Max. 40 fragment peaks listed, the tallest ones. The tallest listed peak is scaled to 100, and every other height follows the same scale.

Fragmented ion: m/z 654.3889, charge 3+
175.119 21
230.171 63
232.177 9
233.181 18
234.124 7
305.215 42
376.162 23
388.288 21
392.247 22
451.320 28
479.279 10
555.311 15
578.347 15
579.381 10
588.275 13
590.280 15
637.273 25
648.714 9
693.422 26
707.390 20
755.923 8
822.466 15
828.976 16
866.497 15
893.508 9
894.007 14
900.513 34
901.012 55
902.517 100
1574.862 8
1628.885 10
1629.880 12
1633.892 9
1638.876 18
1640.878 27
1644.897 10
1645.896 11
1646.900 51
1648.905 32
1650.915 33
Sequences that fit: {"(+304.21)-SSVEK(+304.21)ENQK(+304.21)": "very strong, 99%"}
Modified residues: a TMTpro tag on the N-terminus, a TMTpro tag on K5 and a TMTpro tag on K9 | Precursor error: +1.9 ppm | Intensity explained: 23% | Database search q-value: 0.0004 | From protein: Peptidyl-prolyl cis-trans isomerase G (PPIG, Q13427) | Protein's organism: Homo sapiens | Residues the ladder does not order: none
Fragment annotation: 305.215 -> intact tag | 451.320 -> y1 | 693.422 -> y3 | 392.247 -> b1 | 707.390 -> b4 | 822.466 -> y4 | 578.347 -> b3 | 579.381 -> y2 | 479.279 -> b2 | 648.714 -> parent-17^3 | 755.923 -> b8^2

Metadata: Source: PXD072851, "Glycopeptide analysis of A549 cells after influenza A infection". Recorded for this sample: organism: Homo sapiens; influenza A virus; strain: A549; material: cells; fraction: F13. Digestion: trypsin. Spectra were acquired by HCD fragmentation.